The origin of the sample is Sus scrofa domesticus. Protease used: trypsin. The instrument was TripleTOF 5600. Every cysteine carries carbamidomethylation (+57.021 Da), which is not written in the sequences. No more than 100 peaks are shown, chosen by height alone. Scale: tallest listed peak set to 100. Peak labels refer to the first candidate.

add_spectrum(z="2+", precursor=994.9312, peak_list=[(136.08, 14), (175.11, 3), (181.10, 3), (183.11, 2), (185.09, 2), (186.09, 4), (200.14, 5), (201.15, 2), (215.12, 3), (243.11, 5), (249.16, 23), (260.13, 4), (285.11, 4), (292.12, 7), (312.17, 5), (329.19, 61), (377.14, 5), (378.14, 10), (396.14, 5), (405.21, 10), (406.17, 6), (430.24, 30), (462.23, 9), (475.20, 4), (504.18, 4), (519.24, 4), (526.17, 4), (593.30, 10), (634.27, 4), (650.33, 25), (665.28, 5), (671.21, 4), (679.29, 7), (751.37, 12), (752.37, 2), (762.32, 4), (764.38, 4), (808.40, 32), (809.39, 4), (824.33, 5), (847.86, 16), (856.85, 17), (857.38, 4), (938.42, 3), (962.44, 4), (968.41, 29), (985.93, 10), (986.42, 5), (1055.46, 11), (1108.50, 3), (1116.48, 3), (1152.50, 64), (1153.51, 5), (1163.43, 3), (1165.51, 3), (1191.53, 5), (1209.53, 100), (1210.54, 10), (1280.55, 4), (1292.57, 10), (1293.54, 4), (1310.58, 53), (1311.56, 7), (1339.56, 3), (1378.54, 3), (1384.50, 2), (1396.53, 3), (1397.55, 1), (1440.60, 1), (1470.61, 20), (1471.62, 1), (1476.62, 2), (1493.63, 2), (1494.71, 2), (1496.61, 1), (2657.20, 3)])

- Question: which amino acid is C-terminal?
  Arginine, R.

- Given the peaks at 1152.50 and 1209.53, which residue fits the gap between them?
  Peak-to-peak difference 57.03; matches glycine (G), residue mass 57.02.

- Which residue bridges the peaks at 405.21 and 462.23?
  gap=57.02; residue=glycine (G); residue mass=57.02

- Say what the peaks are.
  329.19: y3, 430.24: y4, 593.30: y5, 650.33: y6, 751.37: y7, 808.40: y8, 968.41: y9, 1055.46: y10, 1152.50: y11, 1209.53: y12, 1310.58: y13, 1470.61: y14, 856.85: y17²⁺, 405.21: b3, 462.23: b4, 679.29: b6, 1339.56: b13, 215.12: y2-NH3, 312.17: y3-NH3, 1191.53: y12-H2O, 1292.57: y13-H2O, 1293.54: y13-NH3, 847.86: y17-H2O²⁺, 762.32: b7-H2O, 1378.54: b14-H2O, 249.16: a2, 985.93: p-H2O²⁺, 986.42: p-NH3²⁺, 185.09: int(PS), 186.09: int(QG), 136.08: Y immonium, 752.37: y7 iso1, 1153.51: y11 iso1, 1210.54: y12 iso1, 1471.62: y14 iso1

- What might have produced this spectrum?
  {"LYQGGCTGPSCGTGYTPGR": "99%"}

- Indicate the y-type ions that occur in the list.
  y3, y4, y5, y6, y7, y8, y9, y10, y11, y12, y13, y14 and y17.

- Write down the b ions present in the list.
  b3, b4, b6 and b13.

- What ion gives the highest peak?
  Peak at m/z 1209.53, assigned y12: the last 12 residues (GPSCGTGYTPGR), charge 1+.